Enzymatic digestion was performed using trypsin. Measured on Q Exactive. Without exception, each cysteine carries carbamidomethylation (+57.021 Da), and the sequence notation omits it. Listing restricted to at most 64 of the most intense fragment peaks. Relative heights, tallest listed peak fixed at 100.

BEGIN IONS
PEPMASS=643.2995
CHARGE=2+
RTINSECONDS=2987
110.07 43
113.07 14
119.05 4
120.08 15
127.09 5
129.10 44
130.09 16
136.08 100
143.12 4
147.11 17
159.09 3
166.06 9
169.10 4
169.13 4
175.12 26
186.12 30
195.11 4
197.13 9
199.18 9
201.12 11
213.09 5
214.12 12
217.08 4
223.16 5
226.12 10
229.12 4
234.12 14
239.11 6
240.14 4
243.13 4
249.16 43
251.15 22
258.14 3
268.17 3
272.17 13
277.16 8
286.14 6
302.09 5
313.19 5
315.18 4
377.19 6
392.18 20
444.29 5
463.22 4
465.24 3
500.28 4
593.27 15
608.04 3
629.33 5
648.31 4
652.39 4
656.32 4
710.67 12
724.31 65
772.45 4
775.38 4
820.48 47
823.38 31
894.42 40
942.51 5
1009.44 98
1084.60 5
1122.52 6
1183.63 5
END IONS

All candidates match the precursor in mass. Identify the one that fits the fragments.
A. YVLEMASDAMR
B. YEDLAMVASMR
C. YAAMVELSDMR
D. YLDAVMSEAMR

Choice D, YLDAVMSEAMR. Looking at matched b and y ions, we get 3 for A, 2 for B, 2 for C and 11 for D.

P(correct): 0.99
Assigned peaks: y1 (175.12), y3 (377.19), y5 (593.27), y6 (724.31), y7 (823.38), y8 (894.42), y9 (1009.44), y10 (1122.52), b2 (277.16), b3 (392.18), b4 (463.22), a2 (249.16), internal-LD-CO (201.12), internal-SE (217.08), internal-LD (229.12), internal-DAV (286.14), immonium Y (136.08)